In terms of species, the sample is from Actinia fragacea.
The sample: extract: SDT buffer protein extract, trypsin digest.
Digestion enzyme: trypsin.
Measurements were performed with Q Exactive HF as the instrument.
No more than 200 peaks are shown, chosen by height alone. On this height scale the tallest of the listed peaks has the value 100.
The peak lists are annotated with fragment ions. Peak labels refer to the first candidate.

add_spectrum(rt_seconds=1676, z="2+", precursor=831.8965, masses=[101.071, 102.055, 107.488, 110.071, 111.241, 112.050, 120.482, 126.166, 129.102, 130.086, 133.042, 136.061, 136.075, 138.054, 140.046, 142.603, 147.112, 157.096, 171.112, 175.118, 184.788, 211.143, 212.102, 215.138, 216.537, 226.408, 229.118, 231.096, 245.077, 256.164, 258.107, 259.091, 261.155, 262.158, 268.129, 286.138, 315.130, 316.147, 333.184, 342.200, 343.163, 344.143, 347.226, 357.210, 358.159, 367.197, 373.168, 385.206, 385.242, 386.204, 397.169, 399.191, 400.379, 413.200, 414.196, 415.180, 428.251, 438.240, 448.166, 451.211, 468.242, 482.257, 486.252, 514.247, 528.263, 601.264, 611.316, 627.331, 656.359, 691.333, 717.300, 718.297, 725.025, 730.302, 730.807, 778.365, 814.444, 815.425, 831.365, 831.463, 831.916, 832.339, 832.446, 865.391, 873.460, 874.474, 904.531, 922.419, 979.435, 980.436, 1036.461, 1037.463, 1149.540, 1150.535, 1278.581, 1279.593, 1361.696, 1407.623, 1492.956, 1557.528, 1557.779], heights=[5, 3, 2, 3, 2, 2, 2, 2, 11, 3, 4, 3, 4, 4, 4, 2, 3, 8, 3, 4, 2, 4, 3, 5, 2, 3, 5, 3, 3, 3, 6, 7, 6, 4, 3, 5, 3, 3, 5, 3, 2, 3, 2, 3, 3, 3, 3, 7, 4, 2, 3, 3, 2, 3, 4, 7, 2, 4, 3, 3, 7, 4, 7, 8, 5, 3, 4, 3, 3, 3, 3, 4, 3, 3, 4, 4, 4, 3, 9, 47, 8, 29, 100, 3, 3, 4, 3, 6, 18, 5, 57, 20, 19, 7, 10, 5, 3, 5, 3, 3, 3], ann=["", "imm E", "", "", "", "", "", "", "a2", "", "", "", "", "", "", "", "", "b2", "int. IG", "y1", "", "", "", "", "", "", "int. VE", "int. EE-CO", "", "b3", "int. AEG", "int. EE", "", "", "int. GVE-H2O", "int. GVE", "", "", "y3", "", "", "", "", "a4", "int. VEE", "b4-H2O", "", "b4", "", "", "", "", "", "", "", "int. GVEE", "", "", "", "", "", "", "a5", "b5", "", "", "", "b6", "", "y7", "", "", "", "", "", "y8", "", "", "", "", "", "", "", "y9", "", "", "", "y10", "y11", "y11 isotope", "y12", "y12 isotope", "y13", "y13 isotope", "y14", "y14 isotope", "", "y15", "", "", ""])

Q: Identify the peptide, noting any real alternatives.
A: VGVEEIGGGSSASAEGTR 99%

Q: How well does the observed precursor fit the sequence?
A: Error -4.3 ppm vs. calculated m/z 831.9001.

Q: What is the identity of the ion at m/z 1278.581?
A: It is y14 at m/z 1278.581: the last 14 residues (EIGGGSSASAEGTR), charge 1+.